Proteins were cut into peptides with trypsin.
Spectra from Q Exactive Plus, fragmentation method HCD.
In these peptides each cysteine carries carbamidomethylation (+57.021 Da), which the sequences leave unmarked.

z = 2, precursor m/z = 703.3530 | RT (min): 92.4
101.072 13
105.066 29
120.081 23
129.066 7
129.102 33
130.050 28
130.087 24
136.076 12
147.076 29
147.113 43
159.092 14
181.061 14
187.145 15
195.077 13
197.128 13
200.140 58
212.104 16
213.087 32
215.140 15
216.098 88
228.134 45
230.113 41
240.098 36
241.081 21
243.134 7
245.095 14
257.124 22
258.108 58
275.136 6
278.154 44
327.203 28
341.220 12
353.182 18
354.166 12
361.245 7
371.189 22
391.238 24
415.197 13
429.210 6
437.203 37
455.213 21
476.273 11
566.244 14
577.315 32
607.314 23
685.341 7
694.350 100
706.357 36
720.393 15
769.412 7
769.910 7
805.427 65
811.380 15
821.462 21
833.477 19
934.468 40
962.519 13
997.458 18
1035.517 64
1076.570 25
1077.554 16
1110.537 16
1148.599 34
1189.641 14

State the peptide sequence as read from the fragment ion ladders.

Converting the precursor at m/z 703.3530 (2+) to neutral mass gives 1404.691 Da.

Series: y; read from: C-terminus; start: water plus a proton (19.018):
y1 147.113: +128.095 = K
y2 278.154: +131.041 = M
y3 391.238: +113.084 = L/I
y4 577.315: +186.077 = W
y5 706.357: +129.042 = E
y6 805.427: +99.070 = V
y7 934.468: +129.041 = E
y8 1035.517: +101.049 = T
y9 1148.599: +113.082 = L/I
From the last y ion up to MH+: 257.10 = a gap, perhaps A + W, or C(+57.02) + P, or E + Q

With a proton (1.007) as the starting point, the b ladder from the N-terminus reads:
b2 258.108: +257.101 = a gap, perhaps A + W, or C(+57.02) + P, or E + Q
b3 371.189: +113.081 = L/I

That gives <257.101>LTEVEWLMK; these steps do not settle the rest. Any L could be I.

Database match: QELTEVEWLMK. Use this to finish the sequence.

Gap 257.101 -> QE (257.101)
Peptide mass: 1404.696 Da (calculated).

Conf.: confident
Peak assignments: 147.113 [y1 +K], 278.154 [y2 +M], 391.238 [y3 +L], 577.315 [y4 +W], 706.357 [y5 +E], 805.427 [y6 +V], 934.468 [y7 +E], 1035.517 [y8 +T], 1148.599 [y9 +L], 258.108 [b2 +QE], 371.189 [b3 +L], 129.102 [y1-H2O], 130.087 [y1-NH3], 240.098 [b2-H2O], 241.081 [b2-NH3], 353.182 [b3-H2O], 354.166 [b3-NH3], 455.213 [b4-NH3], 811.380 [b7-H2O], 997.458 [b8-H2O], 1110.537 [b9-H2O], 101.072 [a1], 230.113 [a2], 694.350 [parent-H2O²⁺], 187.145 [internal LT-CO], 197.128 [internal LT-H2O], 215.140 [internal LT], 243.134 [internal EL], 415.197 [internal VEW], 429.210 [internal EWL], 159.092 [immonium W]